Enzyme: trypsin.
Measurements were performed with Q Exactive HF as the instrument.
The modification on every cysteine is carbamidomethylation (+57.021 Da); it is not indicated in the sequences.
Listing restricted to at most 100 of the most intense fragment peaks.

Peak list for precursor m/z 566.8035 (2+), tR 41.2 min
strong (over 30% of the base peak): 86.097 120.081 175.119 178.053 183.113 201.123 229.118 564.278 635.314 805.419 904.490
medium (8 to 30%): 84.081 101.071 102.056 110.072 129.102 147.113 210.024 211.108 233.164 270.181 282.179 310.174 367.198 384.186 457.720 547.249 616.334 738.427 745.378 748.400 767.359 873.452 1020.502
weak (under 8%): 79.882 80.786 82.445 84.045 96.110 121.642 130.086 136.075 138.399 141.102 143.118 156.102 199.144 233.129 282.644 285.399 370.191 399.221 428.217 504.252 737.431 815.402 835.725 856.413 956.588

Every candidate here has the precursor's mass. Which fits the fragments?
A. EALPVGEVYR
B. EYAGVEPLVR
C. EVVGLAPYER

Result: C, EVVGLAPYER. Matching b and y ions: 1 for A, 1 for B and 7 for C.

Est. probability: 99%
Interpreted peaks: 84.045 [Imm-E-H2O] | 86.097 [Imm-L/I] | 102.056 [a(1)] | 136.075 [Imm-Y] | 175.119 [y(1)] | 199.144 [internal-VV] | 201.123 [a(2)] | 211.108 [b(2)-H2O] | 229.118 [b(2)] | 270.181 [internal-VGL] | 282.179 [internal-LAP] | 310.174 [b(3)-H2O] | 367.198 [b(4)-H2O] | 547.249 [y(4)-NH3] | 564.278 [y(4)] | 635.314 [y(5)] | 748.400 [y(6)] | 805.419 [y(7)] | 904.490 [y(8)]